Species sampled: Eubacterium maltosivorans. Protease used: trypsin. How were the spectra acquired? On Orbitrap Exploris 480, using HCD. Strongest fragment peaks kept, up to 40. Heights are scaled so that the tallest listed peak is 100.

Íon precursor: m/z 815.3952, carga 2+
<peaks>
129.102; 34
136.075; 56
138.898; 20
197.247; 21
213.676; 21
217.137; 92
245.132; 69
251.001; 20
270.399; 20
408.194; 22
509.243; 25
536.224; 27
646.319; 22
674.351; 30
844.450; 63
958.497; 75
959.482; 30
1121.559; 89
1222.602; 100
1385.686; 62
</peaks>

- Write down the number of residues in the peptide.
  The peptide is 13 residues long.

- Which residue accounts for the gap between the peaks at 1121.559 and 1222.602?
  The spacing comes out at 101.043. That corresponds to threonine (T), residue mass 101.048.

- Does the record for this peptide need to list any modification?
  No, nothing to report.

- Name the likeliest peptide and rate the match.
  1) MLYTYNGLEQLER, probability 90%

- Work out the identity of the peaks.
  136.075: imm. Y, 217.137: a2, 245.132: b2, 408.194: b3, 509.243: b4, 674.351: y5, 844.450: y7, 958.497: y8, 1121.559: y9, 1222.602: y10, 1385.686: y11

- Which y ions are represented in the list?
  y5, y7, y8, y9, y10 and y11.